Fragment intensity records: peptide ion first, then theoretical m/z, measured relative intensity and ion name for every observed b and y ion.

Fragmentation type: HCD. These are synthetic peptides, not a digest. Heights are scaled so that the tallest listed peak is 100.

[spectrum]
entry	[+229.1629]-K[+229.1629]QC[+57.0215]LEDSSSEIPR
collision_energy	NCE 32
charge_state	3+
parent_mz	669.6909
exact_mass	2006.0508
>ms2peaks
811.9084 : 100 [b10++] / 616.8391 : 90 [b6++]
775.3945 : 48 [y7] / 385.2558 : 32 [y3]
559.3256 : 29 [b5++] / 868.4505 : 29 [b11++]
438.2623 : 19 [b3++] / 747.3871 : 19 [b9++]
890.4214 : 19 [y8] / 272.1717 : 16 [y2]
494.8043 : 16 [b4++] / 1019.4640 : 16 [y9]
175.1190 : 13 [y1] / 660.3551 : 13 [b7++]
703.8712 : 13 [b8++] / 294.2177 : 10 [b1++]
358.2470 : 10 [b2++] / 601.3304 : 6 [y5]
688.3624 : 6 [y6] / 1132.5481 : 6 [y10]
1292.5787 : 6 [y11] / 1420.6373 : 6 [y12]
587.4281 : 3 [b1]

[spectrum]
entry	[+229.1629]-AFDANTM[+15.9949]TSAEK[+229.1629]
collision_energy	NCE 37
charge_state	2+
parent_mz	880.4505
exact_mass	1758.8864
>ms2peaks
563.3027 : 100 [b3] / 376.2757 : 43 [y1]
301.2073 : 40 [b1] / 663.3875 : 33 [y4]
748.3827 : 26 [b5] / 634.3398 : 24 [b4]
448.2757 : 21 [b2] / 764.4351 : 21 [y5]
576.3555 : 20 [y3] / 505.3183 : 19 [y2]
849.4304 : 17 [b6] / 1197.5983 : 3 [y9]
1012.5182 : 2 [y7] / 996.4658 : 1 [b7]
1097.5134 : 1 [b8] / 1126.5612 : 1 [y8]
1184.5455 : 1 [b9] / 1312.6252 : 1 [y10]
1384.6252 : 1 [b11] / 1459.6936 : 1 [y11]

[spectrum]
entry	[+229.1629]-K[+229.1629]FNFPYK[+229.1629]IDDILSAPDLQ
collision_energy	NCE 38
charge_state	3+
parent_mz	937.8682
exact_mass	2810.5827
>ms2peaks
978.5635 : 100 [b10++] / 472.2402 : 49 [y4]
147.0764 : 44 [y1] / 260.1605 : 33 [y2]
921.0500 : 29 [b9++] / 1035.1056 : 24 [b11++]
1091.6476 : 23 [b12++] / 806.9946 : 18 [b7++]
1135.1636 : 18 [b13++] / 498.3076 : 13 [b4++]
587.4281 : 12 [b1] / 424.7733 : 11 [b3++]
995.6078 : 10 [b4] / 863.5366 : 9 [b8++]
1092.6606 : 9 [b5] / 1276.7220 : 9 [b16++]
543.2773 : 7 [y5] / 848.5394 : 7 [b3]
1170.6821 : 7 [b14++] / 734.4965 : 4 [b2]
367.7519 : 3 [b2++] / 375.1874 : 3 [y3]
628.3656 : 3 [b6++] / 294.2177 : 2 [b1++]
1255.7240 : 2 [b6] / 546.8339 : 1 [b5++]

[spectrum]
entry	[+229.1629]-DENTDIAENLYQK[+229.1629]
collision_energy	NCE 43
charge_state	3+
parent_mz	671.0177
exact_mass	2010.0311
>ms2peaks
804.3573 : 100 [b5] / 376.2757 : 40 [y1]
504.3343 : 29 [y2] / 667.3976 : 26 [y3]
917.4413 : 13 [b6] / 588.2827 : 11 [b3]
474.2397 : 9 [b2] / 988.4785 : 9 [b7]
345.1971 : 8 [b1] / 689.3303 : 4 [b4]
780.4817 : 4 [y4] / 1117.5211 : 4 [b8]
1231.5640 : 3 [b9]

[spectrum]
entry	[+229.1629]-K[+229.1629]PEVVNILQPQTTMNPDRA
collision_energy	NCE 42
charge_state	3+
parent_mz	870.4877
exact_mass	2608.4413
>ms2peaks
563.3552 : 100 [b6++] / 407.2654 : 55 [b3++]
456.7996 : 41 [b4++] / 506.3338 : 35 [b5++]
587.4281 : 35 [b1] / 1130.5259 : 25 [y10]
246.1561 : 20 [y2] / 1125.7032 : 13 [b6]
619.8973 : 12 [b7++] / 458.2358 : 10 [y4]
813.5234 : 10 [b3] / 912.5919 : 10 [b4]
294.2177 : 7 [b1++] / 905.4146 : 7 [y8]
1011.6603 : 6 [b5] / 352.1632 : 5 [y6++]
572.2787 : 5 [y5] / 703.3192 : 5 [y6]
804.3669 : 4 [y7] / 676.4393 : 3 [b8++]
1371.6686 : 3 [y12] / 1033.4731 : 2 [y9]
1258.5845 : 2 [y11]